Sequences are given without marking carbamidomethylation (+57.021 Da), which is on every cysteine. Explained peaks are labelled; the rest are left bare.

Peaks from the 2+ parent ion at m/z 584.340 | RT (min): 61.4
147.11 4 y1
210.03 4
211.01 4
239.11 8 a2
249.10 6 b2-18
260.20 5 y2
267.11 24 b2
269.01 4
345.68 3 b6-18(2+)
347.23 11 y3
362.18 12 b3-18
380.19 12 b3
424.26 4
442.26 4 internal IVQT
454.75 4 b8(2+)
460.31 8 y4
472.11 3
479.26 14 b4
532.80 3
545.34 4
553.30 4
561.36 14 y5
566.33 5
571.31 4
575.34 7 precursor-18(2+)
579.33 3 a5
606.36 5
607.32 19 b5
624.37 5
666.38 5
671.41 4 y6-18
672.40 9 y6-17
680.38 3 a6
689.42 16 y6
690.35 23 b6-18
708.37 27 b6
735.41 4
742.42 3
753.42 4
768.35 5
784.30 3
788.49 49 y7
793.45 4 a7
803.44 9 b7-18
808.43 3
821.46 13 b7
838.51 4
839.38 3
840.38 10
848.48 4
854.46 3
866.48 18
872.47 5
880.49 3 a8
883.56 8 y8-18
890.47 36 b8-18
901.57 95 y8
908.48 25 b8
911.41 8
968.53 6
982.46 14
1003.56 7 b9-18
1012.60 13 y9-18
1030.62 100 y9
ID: HEIVQTLSLK (0.99)
Modifications: none | Cleavages seen: 9 of 9 | Protein match: Methanethiol oxidase (SELENBP1, Q13228) | Residues: 236-245 | Neutral mass: 1166.665 Da

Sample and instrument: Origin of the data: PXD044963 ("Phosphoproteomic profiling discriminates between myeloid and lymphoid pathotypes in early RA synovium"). The analysed material came from Homo sapiens. Recorded for this sample: material: synovial tissue biopsy; clinical group: rheumatoid arthritis, lymphoid pathotype; treatment: none (treatment-naive); extract: total proteome. Digestion was done with trypsin. For these measurements the instrument was Q Exactive.